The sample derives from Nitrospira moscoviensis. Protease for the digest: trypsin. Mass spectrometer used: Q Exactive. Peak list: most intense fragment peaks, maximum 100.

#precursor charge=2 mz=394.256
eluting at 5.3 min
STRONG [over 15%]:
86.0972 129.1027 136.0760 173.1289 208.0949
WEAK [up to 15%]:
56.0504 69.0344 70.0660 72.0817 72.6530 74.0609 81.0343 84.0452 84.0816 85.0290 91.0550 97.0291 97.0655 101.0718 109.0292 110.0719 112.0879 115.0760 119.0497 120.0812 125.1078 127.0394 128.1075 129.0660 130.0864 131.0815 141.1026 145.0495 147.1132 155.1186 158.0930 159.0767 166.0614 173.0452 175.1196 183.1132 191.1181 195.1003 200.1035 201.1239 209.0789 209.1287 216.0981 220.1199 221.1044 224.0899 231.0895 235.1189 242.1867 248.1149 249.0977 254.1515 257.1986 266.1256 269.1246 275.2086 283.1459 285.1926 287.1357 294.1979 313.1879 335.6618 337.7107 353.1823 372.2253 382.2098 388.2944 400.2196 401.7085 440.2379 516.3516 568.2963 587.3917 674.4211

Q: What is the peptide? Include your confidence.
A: LSAGALKK
Reliability: near certain

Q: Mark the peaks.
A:
| m/z | ion |
|---|---|
| 147.1132 | y1 |
| 275.2086 | y2 |
| 388.2944 | y3 |
| 516.3516 | y5 |
| 587.3917 | y6 |
| 294.1979 | y6++ |
| 674.4211 | y7 |
| 337.7107 | y7++ |
| 201.1239 | b2 |
| 400.2196 | b5 |
| 129.1027 | y1-H2O |
| 130.0864 | y1-NH3 |
| 257.1986 | y2-H2O |
| 183.1132 | b2-H2O |
| 254.1515 | b3-H2O |
| 382.2098 | b5-H2O |
| 173.1289 | a2 |
| 372.2253 | a5 |
| 101.0718 | int. AG-CO |
| 129.0660 | int. AG |
| 131.0815 | int. SA-CO |
| 159.0767 | int. SA |
| 200.1035 | int. AGA |
| 216.0981 | int. SAG |
| 242.1867 | int. LK |
| 287.1357 | int. SAGA |
| 313.1879 | int. AGAL |
| 84.0816 | Imm-K-NH3 |
| 86.0972 | Imm-L/I |